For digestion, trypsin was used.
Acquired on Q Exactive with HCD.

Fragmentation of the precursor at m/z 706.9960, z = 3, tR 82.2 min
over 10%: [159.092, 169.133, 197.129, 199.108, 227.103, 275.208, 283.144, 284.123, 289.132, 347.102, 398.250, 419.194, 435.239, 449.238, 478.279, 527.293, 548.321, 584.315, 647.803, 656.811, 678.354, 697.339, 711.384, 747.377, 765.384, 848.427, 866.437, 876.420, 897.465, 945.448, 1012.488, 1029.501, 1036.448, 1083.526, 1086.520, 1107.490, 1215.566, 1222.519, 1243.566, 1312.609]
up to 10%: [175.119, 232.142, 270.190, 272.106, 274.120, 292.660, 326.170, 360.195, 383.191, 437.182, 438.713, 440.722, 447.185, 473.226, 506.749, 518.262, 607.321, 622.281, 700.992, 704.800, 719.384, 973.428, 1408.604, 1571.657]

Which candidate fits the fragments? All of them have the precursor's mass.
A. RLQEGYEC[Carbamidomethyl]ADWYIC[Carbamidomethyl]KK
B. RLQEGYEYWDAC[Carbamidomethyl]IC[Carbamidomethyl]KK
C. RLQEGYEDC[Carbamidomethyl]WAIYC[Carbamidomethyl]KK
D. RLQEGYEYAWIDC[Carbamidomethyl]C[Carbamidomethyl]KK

A. Matching the b and y ions to the spectrum gives 25 for A, 14 for B, 15 for C and 12 for D.

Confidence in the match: secure, 99%
Fragment annotation: b7 (876.42); b10 (1222.52); imm W (159.09); b6 (747.38); y5 (711.38); b5 (584.32); y7 (1012.49); y3 (435.24); y8 (1083.53); y6 (897.47); y4 (548.32); y6++ (449.24); y9 (1243.57); b8 (1036.45); int(C[Carbamidomethyl]K) (289.13); b4 (527.29); a7 (848.43); b3 (398.25); b9 (1107.49); int(C[Carbamidomethyl]AD) (347.10); y2 (275.21); a6 (719.38); y9++ (622.28); b7++ (438.71); y7++ (506.75); precursor-H2O+++ (700.99); y6-NH3++ (440.72); y15-NH3++ (973.43); b5++ (292.66); int(IC[Carbamidomethyl]) (274.12); int(YIC[Carbamidomethyl]) (437.18); b11++ (704.80); b12 (1571.66); b11 (1408.60); b2 (270.19)
Likely co-fragmented peptide: VPEGYTSAEFVGR (2+), giving y1 (175.12); b2 (197.13); y2 (232.14); b3 (326.17); b4 (383.19); y4 (478.28); y5 (607.32); y6 (678.35); y7 (765.38); y8 (866.44); y9 (1029.50); y10 (1086.52); y11 (1215.57); y12 (1312.61)